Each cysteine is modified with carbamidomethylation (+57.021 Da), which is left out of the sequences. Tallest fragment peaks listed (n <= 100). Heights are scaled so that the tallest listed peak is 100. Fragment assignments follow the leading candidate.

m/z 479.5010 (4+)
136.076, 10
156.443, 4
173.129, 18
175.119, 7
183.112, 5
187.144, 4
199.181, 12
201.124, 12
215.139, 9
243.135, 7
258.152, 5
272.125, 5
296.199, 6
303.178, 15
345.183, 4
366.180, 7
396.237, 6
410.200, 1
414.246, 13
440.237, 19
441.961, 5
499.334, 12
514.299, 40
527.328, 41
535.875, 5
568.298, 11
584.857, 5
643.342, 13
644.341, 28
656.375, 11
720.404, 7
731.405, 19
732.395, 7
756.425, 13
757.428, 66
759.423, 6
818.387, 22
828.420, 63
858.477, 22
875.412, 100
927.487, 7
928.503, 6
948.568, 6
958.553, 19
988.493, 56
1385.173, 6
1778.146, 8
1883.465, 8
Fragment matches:
Imm-Y 136.076
int(SL-CO) 173.129
y1 175.119
int(SL-H2O) 183.112
int(SL) 201.124
int(LE-CO) 215.139
int(LE) 243.135
int(GDV) 272.125
y3 303.178
y6^2 366.180
b4-H2O 396.237
b4 414.246
y4 440.237
a5 499.334
b5 527.328
y5 568.298
b6 656.375
y7 818.387
b8 828.420
y8 875.412
b9 927.487
y9 988.493
Match: RVASLEGDVLGSYQHGAR, probability 0.99
Modified residues: none; Molecular formula: C81H131N27O27; Bond coverage: 12 of 17; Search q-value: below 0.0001; Precursor neutral mass: 1913.975 Da; Residues the ladder does not order: R1-S4, G7-D8, G16-A17

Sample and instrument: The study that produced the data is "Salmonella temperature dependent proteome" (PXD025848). The material is from Salmonella enterica subsp. enterica serovar Typhimurium str. 14028S. Experimental condition: strain: 14028s (NCTC 12023); genotype: wild type; material: whole cell lysate; treatment: growth temperature 20 °C; medium: LB medium. The sample was digested using trypsin. For these measurements the instrument was Q Exactive.